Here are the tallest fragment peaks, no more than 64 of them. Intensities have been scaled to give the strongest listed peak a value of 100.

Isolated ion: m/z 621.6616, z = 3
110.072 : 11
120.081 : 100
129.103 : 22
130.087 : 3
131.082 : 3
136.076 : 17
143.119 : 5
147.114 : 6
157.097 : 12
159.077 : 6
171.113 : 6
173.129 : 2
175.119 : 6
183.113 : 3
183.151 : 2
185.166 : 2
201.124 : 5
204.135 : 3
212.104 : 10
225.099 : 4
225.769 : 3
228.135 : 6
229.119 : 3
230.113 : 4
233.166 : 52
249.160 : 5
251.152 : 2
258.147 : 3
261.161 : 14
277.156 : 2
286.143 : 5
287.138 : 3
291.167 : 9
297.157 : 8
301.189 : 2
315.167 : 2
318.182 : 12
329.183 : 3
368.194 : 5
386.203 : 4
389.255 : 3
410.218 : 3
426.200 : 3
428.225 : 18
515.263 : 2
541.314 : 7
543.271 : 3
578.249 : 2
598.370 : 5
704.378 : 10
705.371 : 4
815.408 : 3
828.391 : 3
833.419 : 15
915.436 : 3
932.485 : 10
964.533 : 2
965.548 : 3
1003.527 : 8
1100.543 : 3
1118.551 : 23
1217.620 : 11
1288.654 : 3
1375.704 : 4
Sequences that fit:
1) FLGVASAVDAVEYLHSGK: confident
Elemental formula: C85H131N21O26
Theoretical neutral mass: 1861.9574 Da
Precursor error: +3.0 ppm
Cleavages seen: 15 of 17
Stretches of unproven order: F1-L2, V4-A5
Marked peaks:
110.072 : 11 [imm(H)]
120.081 : 100 [imm(F)]
129.103 : 22 [y(1)-H2O]
130.087 : 3 [y(1)-NH3]
131.082 : 3 [int(AS-CO)]
136.076 : 17 [imm(Y)]
143.119 : 5 [int(LG-CO)]
147.114 : 6 [y(1)]
157.097 : 12 [int(GV)]
159.077 : 6 [int(AS)]
171.113 : 6 [int(LG)]
173.129 : 2 [unknown]
175.119 : 6 [unknown]
183.113 : 3 [unknown]
183.151 : 2 [unknown]
185.166 : 2 [unknown]
201.124 : 5 [int(VE-CO)]
204.135 : 3 [y(2)]
212.104 : 10 [int(ASA-H2O)]
225.099 : 4 [int(HS)]
225.769 : 3 [unknown]
228.135 : 6 [int(GVA)]
229.119 : 3 [int(VE)]
230.113 : 4 [int(ASA)]
233.166 : 52 [a(2)]
249.160 : 5 [int(YL-CO)]
251.152 : 2 [int(LH)]
258.147 : 3 [int(VAS)]
261.161 : 14 [b(2)]
277.156 : 2 [int(YL)]
286.143 : 5 [int(AVD)]
287.138 : 3 [unknown]
291.167 : 9 [y(3)]
297.157 : 8 [unknown]
301.189 : 2 [unknown]
315.167 : 2 [int(GVAS)]
318.182 : 12 [b(3)]
329.183 : 3 [int(VASA)]
368.194 : 5 [unknown]
386.203 : 4 [unknown]
389.255 : 3 [unknown]
410.218 : 3 [y(4)-H2O]
426.200 : 3 [unknown]
428.225 : 18 [y(4)]
515.263 : 2 [unknown]
541.314 : 7 [y(5)]
543.271 : 3 [unknown]
578.249 : 2 [unknown]
598.370 : 5 [unknown]
704.378 : 10 [y(6)]
705.371 : 4 [unknown]
815.408 : 3 [y(7)-H2O]
828.391 : 3 [unknown]
833.419 : 15 [y(7)]
915.436 : 3 [unknown]
932.485 : 10 [y(8)]
964.533 : 2 [unknown]
965.548 : 3 [unknown]
1003.527 : 8 [y(9)]
1100.543 : 3 [y(10)-H2O]
1118.551 : 23 [y(10)]
1217.620 : 11 [y(11)]
1288.654 : 3 [y(12)]
1375.704 : 4 [y(13)]

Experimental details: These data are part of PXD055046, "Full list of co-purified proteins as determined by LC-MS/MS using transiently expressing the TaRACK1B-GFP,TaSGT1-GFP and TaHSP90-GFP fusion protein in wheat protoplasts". Sample: Triticum aestivum. GFP-tagged wheat proteins TaRACK1B, TaSGT1 and TaHSP90 were transiently expressed in wheat protoplasts and immunoprecipitated to identify their co-purifying interacting proteins by LC-MS/MS. Each run holds the pull-down of one bait protein. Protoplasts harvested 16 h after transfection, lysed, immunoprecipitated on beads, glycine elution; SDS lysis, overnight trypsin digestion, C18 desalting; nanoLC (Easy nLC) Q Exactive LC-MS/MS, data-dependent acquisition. The sample: material: protoplasts; genotype: transient expression of TaSGT1-GFP; treatment: bait TaSGT1-GFP; time: 16 h after transfection; extract: immunoprecipitation eluate. The proteins underwent trypsin digestion. Peptide fragmentation: HCD.